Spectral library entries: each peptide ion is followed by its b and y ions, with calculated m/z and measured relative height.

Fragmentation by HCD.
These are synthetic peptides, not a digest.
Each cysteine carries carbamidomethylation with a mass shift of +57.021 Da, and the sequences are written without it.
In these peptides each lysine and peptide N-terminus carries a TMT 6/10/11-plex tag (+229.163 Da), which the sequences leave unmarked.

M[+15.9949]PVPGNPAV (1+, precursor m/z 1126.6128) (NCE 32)
554.293   100 (y6), 573.327   93 (b3),
377.206   58 (b1), 841.444   37 (b6),
750.414   35 (y8), 286.176   24 (y3),
474.258   11 (b2), 727.401   6 (b5),
400.219   5 (y4), 1009.534   4 (b8),
653.362   3 (y7), 457.241   1 (y5),
670.380   1 (b4)

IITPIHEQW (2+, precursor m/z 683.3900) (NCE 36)
767.523   100 (b5), 557.386   46 (b3),
452.795   26 (b6²⁺), 517.316   21 (b7²⁺),
456.338   16 (b2), 343.254   15 (b1),
599.257   8 (y4), 581.345   7 (b8²⁺),
904.582   7 (b6), 205.097   6 (y1),
654.439   4 (b4), 1033.624   3 (b7),
333.156   2 (y2), 809.394   2 (y6),
910.442   1 (y7)

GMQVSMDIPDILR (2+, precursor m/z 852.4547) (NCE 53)
175.119   100 (y1), 287.192   79 (b1),
546.291   58 (b3), 418.232   53 (b2),
401.287   43 (y3), 288.203   19 (y2),
645.359   14 (b4), 732.391   9 (b5),
978.459   8 (b7), 726.451   6 (y6),
613.367   5 (y5), 516.314   2 (y4),
863.432   2 (b6)

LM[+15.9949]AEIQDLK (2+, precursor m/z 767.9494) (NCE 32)
489.360   100 (y2), 343.254   39 (b1),
1046.539   36 (b7), 376.276   32 (y1),
732.445   25 (y4), 845.529   21 (y5),
1045.609   21 (y7), 604.387   18 (y3),
690.369   18 (b4), 974.572   14 (y6),
490.290   11 (b2), 803.453   11 (b5),
1192.645   11 (y8), 931.512   7 (b6),
1159.623   7 (b8), 561.327   4 (b3)

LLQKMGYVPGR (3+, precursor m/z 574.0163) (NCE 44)
565.362   100 (b6²⁺), 175.119   94 (y1),
329.193   94 (y3), 343.254   80 (b1),
646.894   51 (b7²⁺), 471.331   48 (b4²⁺),
456.338   40 (b2), 648.346   28 (y6),
584.397   26 (b3), 689.397   26 (y10²⁺),
779.387   25 (y7), 536.851   23 (b5²⁺),
428.262   19 (y4), 568.826   14 (y8²⁺),
696.428   12 (b8²⁺), 591.325   9 (y5),
1136.645   9 (y8), 232.140   7 (y2),
773.465   6 (b10²⁺), 1129.717   2 (b6),
1377.787   2 (y10)